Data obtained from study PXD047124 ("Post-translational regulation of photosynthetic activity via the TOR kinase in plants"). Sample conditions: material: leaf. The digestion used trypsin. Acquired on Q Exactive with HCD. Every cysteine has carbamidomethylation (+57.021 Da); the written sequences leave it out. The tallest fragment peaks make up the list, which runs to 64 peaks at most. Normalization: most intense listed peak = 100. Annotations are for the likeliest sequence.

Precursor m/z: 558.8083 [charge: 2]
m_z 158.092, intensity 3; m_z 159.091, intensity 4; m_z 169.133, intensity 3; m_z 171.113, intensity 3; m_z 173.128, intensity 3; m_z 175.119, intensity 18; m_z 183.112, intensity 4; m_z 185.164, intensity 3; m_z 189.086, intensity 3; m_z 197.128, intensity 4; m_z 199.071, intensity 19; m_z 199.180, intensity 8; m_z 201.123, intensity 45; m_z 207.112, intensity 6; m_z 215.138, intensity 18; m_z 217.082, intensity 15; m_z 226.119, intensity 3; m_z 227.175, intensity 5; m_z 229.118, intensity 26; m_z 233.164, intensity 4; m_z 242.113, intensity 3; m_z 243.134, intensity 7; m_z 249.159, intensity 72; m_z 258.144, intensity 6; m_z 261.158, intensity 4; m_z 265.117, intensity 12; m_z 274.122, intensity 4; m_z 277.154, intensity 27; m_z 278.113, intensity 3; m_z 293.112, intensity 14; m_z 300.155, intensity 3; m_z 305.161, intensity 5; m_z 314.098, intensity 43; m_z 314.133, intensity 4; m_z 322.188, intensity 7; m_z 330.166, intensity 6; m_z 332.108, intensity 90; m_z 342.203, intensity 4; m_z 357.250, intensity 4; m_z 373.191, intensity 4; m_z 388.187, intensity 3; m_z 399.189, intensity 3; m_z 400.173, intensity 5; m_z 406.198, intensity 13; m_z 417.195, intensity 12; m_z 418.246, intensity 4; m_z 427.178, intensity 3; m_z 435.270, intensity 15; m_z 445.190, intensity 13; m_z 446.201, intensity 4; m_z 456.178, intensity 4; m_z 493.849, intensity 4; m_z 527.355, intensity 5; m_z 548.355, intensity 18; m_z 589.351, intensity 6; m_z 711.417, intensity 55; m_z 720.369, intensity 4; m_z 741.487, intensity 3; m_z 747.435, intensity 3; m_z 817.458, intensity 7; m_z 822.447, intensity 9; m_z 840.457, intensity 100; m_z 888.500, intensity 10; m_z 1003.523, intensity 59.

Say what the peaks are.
{"y1 +R": 175.119, "y2 +F": 322.188, "y3 +L": 435.270, "y4 +I": 548.355, "y5 +Y": 711.417, "y6 +E": 840.457, "y7 +Y": 1003.523, "b2 +IY": 277.154, "b3 +E": 406.198, "y1-NH3": 158.092, "y2-NH3": 305.161, "y3-NH3": 418.246, "y6-H2O": 822.447, "b3-H2O": 388.187, "a2": 249.159, "int(IL-CO)": 199.180, "int(IL)": 227.175, "int(LF-CO)": 233.164, "int(LF)": 261.158, "int(YE-CO)": 265.117, "int(YE)": 293.112, "int(YEY)": 456.178}

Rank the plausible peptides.
* IYEYILFR	99%